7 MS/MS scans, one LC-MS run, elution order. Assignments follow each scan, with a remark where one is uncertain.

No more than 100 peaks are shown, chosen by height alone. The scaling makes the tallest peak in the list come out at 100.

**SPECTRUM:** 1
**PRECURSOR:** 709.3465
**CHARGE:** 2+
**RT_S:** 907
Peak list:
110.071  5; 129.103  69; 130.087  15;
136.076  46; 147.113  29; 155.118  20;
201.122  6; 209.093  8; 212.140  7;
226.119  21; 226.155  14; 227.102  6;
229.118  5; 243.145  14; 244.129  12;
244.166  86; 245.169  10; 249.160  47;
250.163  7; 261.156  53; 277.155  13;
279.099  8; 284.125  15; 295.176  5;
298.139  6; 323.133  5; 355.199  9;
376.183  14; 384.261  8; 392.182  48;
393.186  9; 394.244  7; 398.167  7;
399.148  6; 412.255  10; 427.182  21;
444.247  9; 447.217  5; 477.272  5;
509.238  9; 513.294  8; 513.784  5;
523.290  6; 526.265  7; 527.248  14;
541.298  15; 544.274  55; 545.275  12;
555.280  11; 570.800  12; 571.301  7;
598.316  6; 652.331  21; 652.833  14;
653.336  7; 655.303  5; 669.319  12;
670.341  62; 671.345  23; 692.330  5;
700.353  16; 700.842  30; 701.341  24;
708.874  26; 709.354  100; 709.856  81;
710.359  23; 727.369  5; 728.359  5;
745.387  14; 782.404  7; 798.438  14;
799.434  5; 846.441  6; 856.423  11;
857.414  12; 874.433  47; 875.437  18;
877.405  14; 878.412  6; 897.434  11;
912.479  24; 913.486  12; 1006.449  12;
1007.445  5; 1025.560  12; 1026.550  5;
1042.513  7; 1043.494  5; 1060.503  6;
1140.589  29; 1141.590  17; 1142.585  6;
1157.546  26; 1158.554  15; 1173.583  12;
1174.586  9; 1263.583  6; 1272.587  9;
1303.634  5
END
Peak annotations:
  147.11 y1 +K
  261.16 y2 +N
  544.27 y5 +GPE
  243.15 b2 +KN
  745.39 b7
  874.43 b8 +E
  1157.55 b11 +GPE
  129.10 y1-H2O
  130.09 y1-NH3
  244.13 y2-NH3
  526.27 y5-H2O
  527.25 y5-NH3
  655.30 y6-H2O
  1272.59 y12-NH3
  226.12 b2-NH3
  727.37 b7-H2O
  728.36 b7-NH3
  856.42 b8-H2O
  700.35 precursor-H2O++
  700.84 precursor-NH3++
  709.35 precursor++
  284.13 int(EGP)
  398.17 int(GPEN)
  545.28 y5 13C
  701.34 precursor-NH3++ 13C
  709.86 precursor++ 13C
  710.36 precursor++ 13C2
  875.44 b8 13C
  1158.55 b11 13C
Best match: KNTATQTEGPENK
How sure: unlikely, 35%
Other possibilities: KNTATQETPGENK, unlikely, 35%; KNTATQETGPENK, unlikely, 5%
Two adjacent residues could be the other way round.
Apparently also in the isolation window: IYDLNKPEAEPK, charge 2, m/z 708.88; its peaks: y2 244.17, b2 277.16, b3 392.18, y4 444.25, y6 670.34, y7 798.44, y8 912.48, y9 1025.56, y10 1140.59, b10 1173.58

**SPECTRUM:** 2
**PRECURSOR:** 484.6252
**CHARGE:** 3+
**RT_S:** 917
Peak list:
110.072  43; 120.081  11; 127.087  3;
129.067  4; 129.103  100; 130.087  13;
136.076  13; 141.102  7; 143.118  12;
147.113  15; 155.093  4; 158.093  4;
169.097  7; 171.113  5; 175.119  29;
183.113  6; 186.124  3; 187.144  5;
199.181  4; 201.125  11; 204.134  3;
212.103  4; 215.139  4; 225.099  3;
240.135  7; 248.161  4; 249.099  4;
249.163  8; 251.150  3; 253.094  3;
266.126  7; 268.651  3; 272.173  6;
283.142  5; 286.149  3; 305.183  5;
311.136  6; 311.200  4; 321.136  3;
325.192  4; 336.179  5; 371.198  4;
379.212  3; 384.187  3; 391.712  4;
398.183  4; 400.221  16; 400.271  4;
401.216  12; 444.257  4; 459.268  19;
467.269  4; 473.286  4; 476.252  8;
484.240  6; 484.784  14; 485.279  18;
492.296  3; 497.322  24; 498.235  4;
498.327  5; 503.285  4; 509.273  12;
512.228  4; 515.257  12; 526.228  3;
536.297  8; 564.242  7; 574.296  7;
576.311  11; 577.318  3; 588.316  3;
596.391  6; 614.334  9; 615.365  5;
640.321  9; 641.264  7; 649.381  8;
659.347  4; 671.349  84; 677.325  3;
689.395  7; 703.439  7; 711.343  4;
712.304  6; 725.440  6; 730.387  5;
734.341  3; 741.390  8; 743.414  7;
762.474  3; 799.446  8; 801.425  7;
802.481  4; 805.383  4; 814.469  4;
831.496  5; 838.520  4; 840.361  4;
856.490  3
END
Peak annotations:
  175.12 y1 +R
  400.27 y3 +PK
  497.32 y4 +P
  249.16 y4++
  596.39 y5 +V
  725.44 y6 +E
  838.52 y7 +L
  856.49 b8
  158.09 y1-NH3
  498.33 y4 13C
Best match: LKSDVALEVPPKR
How sure: probable, 90%

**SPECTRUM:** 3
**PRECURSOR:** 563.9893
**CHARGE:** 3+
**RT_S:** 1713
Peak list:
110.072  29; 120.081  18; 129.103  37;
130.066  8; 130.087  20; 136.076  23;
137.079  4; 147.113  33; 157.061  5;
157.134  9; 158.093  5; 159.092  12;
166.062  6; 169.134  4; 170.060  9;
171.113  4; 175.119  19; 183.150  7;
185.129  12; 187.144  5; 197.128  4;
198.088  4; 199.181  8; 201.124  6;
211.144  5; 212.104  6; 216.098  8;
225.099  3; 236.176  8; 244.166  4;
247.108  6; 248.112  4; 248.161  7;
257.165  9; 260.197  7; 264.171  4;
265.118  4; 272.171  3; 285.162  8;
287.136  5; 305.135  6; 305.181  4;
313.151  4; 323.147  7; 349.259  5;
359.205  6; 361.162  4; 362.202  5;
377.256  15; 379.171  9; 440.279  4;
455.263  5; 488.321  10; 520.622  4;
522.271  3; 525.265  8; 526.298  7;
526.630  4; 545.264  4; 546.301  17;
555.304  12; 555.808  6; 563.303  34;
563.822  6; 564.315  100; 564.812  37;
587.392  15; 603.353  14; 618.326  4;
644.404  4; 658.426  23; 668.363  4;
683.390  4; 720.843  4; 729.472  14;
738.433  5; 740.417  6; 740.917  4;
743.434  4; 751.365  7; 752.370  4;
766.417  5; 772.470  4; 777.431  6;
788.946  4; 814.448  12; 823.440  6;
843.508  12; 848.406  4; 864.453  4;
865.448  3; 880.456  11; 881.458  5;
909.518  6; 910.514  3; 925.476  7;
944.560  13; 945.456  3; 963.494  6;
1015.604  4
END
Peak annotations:
  147.11 y1 +K
  260.20 y2 +L
  187.14 y3++ +L
  644.40 y6 +SSP
  909.52 y8 +HQ
  455.26 y8++
  683.39 y12++
  740.42 y13++ +N
  788.95 y14++ +P
  526.30 y14+++
  211.14 b2 +IP
  668.36 b6
  129.10 y1-H2O
  130.09 y1-NH3
  183.15 a2
  110.07 imm(H)
  526.63 y14+++ 13C
  740.92 y13++ 13C
  910.51 y8 13C
Best match: IPNTELIHQSSPLLK
How sure: confident, 99%
Apparently also in the isolation window: LATNAAVTVLR, charge 2, m/z 564.84; its peaks: y1 175.12, b2 185.13, y4 488.32, y5 587.39, y6 658.43, y8 843.51, y9 944.56

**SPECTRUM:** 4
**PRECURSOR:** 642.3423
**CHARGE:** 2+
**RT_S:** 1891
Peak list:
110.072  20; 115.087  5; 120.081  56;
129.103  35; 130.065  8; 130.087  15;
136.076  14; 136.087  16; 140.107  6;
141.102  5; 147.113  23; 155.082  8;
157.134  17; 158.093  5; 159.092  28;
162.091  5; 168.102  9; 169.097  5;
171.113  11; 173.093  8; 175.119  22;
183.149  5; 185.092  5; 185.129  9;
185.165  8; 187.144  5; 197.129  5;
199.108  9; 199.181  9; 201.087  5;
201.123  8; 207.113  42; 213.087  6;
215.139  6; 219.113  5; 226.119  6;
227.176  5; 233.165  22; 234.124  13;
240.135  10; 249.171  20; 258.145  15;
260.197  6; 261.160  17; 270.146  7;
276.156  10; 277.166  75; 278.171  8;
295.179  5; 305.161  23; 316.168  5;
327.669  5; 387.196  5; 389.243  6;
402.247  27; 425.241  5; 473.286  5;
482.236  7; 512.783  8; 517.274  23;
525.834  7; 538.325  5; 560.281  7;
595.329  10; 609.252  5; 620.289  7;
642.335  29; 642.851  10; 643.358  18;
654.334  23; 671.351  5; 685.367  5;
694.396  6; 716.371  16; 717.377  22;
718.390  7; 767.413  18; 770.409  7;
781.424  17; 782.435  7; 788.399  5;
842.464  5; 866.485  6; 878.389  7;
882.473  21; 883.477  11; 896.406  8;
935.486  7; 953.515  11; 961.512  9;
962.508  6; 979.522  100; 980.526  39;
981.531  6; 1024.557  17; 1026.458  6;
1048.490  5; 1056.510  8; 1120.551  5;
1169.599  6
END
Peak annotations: none
Best match: none found

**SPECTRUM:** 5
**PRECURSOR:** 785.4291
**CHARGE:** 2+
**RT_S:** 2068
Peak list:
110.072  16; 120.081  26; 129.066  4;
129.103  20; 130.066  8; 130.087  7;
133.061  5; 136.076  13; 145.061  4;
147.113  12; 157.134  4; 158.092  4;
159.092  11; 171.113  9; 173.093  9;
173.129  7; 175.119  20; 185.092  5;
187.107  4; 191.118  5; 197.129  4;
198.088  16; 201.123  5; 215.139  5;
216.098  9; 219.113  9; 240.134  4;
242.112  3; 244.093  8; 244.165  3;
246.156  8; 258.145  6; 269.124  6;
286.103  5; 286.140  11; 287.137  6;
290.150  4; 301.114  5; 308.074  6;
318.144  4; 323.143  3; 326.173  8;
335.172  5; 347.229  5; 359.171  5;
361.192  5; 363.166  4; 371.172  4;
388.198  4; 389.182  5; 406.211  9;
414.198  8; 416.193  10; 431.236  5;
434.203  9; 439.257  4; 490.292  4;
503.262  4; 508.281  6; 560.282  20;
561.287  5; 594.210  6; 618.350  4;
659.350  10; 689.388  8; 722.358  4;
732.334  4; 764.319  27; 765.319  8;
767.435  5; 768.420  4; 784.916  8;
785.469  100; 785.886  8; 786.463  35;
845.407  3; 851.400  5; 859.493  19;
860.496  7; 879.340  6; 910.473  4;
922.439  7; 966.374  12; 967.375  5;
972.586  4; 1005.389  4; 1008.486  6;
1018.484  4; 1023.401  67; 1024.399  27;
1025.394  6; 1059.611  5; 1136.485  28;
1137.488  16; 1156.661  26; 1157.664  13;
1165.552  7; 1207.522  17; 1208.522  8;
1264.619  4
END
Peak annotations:
  147.11 y1 +K
  490.29 y4 +TLE
  618.35 y5 +Q
  689.39 y6 +A
  859.49 y8 +GL
  972.59 y9 +I
  1059.61 y10 +S
  1156.66 y11 +P
  171.11 b2 +LG
  286.14 b3 +D
  414.20 b4 +Q
  129.10 y1-H2O
  130.09 y1-NH3
  258.15 a3
  860.50 y8 13C
  1157.66 y11 13C
Best match: LGDQPSIGLAQTLEK
How sure: confident, 99%

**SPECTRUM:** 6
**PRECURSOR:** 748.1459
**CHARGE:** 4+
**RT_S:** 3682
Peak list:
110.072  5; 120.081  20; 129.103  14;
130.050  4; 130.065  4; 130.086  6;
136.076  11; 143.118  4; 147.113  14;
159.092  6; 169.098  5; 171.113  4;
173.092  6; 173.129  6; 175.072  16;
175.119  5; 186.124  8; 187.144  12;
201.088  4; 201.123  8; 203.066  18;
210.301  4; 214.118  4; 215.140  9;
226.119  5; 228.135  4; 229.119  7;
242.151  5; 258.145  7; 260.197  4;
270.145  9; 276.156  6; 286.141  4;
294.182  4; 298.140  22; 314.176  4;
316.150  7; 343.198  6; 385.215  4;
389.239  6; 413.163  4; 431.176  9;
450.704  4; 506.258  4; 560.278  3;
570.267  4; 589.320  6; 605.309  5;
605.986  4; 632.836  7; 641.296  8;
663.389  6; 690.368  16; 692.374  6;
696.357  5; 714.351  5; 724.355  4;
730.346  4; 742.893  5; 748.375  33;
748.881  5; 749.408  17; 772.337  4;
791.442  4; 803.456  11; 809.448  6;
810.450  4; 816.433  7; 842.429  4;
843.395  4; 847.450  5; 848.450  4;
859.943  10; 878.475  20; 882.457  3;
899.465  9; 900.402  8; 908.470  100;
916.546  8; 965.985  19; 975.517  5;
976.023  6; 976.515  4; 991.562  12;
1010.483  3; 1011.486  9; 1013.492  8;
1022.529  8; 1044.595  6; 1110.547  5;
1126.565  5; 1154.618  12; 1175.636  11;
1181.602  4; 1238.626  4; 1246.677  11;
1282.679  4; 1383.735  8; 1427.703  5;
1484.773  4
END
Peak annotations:
  147.11 y1 +K
  696.36 y6
  809.45 y7 +L
  975.52 y18++
  214.12 b2 +NV
  129.10 y1-H2O
  130.09 y1-NH3
  724.36 b7-NH3
  186.12 a2
  136.08 imm(Y)
  810.45 y7 13C
  976.02 y18++ 13C
Best match: NVGLDIEAEVPAVKDM(ox)LEAGILDTYLGK
How sure: possible, 60%
Apparently also in the isolation window: TLQYLSQGNVVFK, charge 2, m/z 748.91; its peaks: b2 215.14, y2 294.18, b3 343.20, b4 506.26, y7 791.44, y8 878.48, y9 991.56, y10 1154.62, y11 1282.68

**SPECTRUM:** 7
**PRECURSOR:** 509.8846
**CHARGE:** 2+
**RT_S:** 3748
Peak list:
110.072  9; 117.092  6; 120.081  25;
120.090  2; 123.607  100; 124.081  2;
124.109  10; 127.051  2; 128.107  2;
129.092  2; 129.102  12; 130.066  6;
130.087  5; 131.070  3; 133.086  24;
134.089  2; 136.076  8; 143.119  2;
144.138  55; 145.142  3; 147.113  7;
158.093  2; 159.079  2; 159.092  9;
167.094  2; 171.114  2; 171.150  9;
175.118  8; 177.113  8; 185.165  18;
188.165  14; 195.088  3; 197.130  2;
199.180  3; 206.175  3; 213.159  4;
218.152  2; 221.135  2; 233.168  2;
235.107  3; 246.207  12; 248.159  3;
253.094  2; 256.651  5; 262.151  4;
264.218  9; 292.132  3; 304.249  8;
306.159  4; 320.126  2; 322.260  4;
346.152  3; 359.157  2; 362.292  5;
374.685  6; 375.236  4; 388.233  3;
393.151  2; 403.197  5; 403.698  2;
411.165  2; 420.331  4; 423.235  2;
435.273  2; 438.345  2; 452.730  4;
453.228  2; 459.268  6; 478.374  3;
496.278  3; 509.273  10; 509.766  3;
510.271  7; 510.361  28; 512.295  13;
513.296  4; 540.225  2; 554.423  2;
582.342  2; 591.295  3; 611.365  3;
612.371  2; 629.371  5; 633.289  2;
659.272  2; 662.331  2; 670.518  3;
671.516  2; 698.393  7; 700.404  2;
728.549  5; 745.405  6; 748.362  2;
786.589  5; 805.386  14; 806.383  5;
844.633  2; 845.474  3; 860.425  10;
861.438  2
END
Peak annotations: none
Best match: no reliable match

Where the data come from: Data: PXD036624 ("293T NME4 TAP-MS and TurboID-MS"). Material from Homo sapiens was analysed. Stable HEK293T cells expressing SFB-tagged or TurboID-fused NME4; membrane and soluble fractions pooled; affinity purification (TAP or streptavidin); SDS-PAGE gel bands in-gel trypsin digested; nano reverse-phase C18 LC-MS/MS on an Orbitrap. Recorded for this sample: strain: HEK293T; material: cells; treatment: bait: NME4. Proteolytic enzyme: trypsin. Spectra from Q Exactive HF, fragmentation method HCD.